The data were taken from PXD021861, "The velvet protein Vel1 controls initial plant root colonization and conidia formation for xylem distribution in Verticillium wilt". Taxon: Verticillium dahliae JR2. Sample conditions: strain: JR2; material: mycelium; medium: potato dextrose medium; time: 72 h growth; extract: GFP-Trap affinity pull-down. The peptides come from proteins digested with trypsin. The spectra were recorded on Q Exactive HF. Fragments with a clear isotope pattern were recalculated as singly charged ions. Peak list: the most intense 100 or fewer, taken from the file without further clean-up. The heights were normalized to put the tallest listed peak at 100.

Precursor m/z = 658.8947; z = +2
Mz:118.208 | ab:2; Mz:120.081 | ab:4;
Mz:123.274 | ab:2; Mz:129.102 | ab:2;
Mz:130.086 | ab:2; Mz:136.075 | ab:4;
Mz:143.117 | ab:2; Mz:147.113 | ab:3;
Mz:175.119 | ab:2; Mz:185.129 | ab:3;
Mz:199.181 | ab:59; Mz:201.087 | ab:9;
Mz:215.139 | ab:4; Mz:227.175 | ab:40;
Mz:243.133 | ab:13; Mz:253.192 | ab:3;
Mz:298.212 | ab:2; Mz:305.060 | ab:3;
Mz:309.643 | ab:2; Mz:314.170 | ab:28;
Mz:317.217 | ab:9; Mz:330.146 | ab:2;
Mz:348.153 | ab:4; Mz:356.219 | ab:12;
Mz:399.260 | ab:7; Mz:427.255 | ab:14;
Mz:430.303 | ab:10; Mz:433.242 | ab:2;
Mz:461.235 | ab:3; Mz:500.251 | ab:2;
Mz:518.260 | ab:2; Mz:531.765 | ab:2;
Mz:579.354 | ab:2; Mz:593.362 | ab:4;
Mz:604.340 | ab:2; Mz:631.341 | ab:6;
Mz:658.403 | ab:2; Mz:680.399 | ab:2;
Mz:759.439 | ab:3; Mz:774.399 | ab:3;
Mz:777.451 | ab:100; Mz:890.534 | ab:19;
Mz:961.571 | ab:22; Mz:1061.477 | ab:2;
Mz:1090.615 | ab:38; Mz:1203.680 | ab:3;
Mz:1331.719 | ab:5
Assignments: 777.451 y7; 199.181 a2; 227.175 b2; 1090.615 y10; 314.170 int(LEA); 961.571 y9; 890.534 y8; 427.255 b4; 243.133 int(LE); 356.219 b3; 430.303 y4; 201.087 int(EA); 317.217 y3; 399.260 a4; 631.341 int(PSYLGL); 136.075 imm(Y); 593.362 y5; 348.153 int(PSY); 215.139 int(LE-CO); 759.439 y7-H2O; 147.113 y1; 185.129 int(AL); 518.260 int(PSYLG); 130.086 y1-NH3; 129.102 y1-H2O; 330.146 int(PSY-H2O); 680.399 y6
Best hit: ILEALPSYLGLK (prob. 99%)
Chemical formula: C63H105N13O17 | Share of listed intensity explained: 90% | Protein: homoisocitrate dehydrogenase (BJF96_g1131, A0A2J8D203) | Residues: 27-38 | Species: Verticillium dahliae